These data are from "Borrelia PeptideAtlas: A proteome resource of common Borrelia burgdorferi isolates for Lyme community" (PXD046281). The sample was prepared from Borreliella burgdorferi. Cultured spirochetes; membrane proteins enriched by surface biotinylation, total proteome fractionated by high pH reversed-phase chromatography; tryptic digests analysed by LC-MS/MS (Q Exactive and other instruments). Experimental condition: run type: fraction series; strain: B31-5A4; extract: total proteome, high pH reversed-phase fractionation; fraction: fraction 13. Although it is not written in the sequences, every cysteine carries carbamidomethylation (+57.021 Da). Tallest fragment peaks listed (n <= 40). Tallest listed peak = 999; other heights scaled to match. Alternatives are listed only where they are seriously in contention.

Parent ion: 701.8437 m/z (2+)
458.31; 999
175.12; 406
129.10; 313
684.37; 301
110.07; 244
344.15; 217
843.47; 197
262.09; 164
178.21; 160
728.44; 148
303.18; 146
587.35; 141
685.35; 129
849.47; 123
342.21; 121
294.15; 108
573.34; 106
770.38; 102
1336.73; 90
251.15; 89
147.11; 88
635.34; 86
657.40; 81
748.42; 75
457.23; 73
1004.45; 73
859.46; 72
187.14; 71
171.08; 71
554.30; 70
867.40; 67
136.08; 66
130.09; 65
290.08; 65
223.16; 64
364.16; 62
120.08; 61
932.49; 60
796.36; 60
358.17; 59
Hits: none found